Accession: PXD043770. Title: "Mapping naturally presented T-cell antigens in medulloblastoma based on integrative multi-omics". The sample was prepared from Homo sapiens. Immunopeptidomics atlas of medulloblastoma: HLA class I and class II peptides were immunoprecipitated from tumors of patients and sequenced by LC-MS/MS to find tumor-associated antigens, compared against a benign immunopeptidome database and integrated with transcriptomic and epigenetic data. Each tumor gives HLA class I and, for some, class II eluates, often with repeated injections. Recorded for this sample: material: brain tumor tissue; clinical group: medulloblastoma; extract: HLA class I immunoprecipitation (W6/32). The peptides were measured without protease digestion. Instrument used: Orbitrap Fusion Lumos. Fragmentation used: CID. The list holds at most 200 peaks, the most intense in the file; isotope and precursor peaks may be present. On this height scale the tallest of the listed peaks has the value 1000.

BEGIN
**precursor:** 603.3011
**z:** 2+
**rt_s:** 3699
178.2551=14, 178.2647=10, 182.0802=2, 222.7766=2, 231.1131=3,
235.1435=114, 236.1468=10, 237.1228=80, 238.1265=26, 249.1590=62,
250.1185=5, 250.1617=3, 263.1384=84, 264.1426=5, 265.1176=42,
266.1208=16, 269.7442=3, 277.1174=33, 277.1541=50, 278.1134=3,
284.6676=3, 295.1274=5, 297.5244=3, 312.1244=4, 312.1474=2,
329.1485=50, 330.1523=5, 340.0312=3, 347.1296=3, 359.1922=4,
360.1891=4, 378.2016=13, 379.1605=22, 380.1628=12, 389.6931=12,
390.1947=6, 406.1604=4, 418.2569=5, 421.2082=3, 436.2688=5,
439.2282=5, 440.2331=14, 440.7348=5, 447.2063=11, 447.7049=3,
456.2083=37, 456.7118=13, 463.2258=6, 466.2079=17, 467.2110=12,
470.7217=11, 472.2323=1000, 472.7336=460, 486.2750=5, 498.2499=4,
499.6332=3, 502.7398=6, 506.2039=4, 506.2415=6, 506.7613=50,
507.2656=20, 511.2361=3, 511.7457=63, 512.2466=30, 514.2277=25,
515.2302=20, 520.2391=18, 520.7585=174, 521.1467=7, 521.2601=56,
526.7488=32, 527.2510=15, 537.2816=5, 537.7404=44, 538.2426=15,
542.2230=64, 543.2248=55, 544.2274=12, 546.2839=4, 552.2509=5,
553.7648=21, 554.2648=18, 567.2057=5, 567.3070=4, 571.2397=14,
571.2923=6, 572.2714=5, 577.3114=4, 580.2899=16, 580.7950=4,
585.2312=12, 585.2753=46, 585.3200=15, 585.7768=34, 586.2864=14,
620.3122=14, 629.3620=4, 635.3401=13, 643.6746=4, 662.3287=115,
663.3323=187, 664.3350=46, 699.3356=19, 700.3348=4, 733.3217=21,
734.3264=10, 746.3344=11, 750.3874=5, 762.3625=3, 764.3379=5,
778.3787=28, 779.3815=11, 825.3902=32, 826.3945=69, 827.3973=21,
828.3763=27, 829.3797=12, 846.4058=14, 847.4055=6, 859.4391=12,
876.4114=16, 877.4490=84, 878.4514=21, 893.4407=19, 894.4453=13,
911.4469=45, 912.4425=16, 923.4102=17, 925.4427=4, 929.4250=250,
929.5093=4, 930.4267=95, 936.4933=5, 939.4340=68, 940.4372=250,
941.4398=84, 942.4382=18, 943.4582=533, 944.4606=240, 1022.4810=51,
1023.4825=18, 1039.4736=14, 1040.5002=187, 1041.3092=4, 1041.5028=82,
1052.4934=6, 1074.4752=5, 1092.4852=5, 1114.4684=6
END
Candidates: {"VYPLM(ox)KEYF": 0.99}
Modifications: oxidation on M5; Calculated mass: 1204.5838 Da; Intensity explained: 50%; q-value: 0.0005; Protein match: Tuftelin-interacting protein 11 (TFIP11, Q9UBB9); Protein's organism: Homo sapiens; Neutral mass: 1204.588 Da; Stretches of unproven order: K6-E7
Peak identities:
235.1435 a2
236.1468 a2 13C
263.1384 b2
264.1426 b2 13C
329.1485 y2
330.1523 y2 13C
360.1891 b3
421.2082 int(KEY)
439.2282 b7^2
440.2331 y7-CH4SO^2
440.7348 y7-CH4SO^2 13C
463.2258 y7-H2O^2
472.2323 y7^2
472.7336 y7^2 13C
486.2750 int(PLM(ox)K)
520.7585 b8^2
521.2601 b8^2 13C
553.7648 y8^2
554.2648 y8^2 13C
586.2864 y4
620.3122 b5
733.3217 y5
734.3264 y5 13C
778.3787 int(PLM(ox)KEY)
779.3815 int(PLM(ox)KEY) 13C
846.4058 y6
847.4055 y6 13C
859.4391 b7-H2O
877.4490 b7
878.4514 b7 13C
925.4427 y7-H2O
943.4582 y7
944.4606 y7 13C
Probable second peptide in the scan: LYTEKFEEF, charge 2, m/z 603.29; its peaks: b2 277.1541, y2 295.1274, b3 378.2016, y4 571.2397, b5 635.3401, y5 699.3356, y6 828.3763, b7 911.4469, y7 929.4250, y8 1092.4852